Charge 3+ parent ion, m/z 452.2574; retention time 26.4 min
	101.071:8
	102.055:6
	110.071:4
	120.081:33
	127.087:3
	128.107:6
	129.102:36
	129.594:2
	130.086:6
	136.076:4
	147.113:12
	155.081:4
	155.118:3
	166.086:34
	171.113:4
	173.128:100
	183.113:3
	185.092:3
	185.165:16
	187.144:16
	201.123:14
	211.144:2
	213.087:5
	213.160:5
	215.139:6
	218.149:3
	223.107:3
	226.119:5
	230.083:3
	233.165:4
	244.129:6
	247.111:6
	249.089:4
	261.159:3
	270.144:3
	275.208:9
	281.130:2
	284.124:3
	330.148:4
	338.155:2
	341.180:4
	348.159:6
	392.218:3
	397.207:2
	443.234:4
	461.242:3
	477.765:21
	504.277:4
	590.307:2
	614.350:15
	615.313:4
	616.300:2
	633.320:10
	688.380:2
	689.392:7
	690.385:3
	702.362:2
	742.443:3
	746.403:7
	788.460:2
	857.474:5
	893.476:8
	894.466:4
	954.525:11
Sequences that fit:
1. TVSIPDKPGELAK: 0.99
Mods: none; Calculated monoisotopic mass: 1353.7504 Da; Error: -0.0 ppm; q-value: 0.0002; Precursor neutral mass: 1353.750 Da; Residues whose order the peaks leave open: T1-V2, S3-I4, P8-L11
Assigned peaks: y1 (147.113); y2 (218.149); y6 (614.350); y7 (742.443); y8 (857.474); y9 (954.525); y9²⁺ (477.765); b2 (201.123); y1-H2O (129.102); y1-NH3 (130.086); b2-H2O (183.113); b3-H2O (270.144); a2 (173.128); int. PGE (284.124); int. PDK (341.180); int. PGEL (397.207); Imm-E (102.055)

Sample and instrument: Digestion protease: trypsin. Instrument = Q Exactive HF; fragmentation = HCD.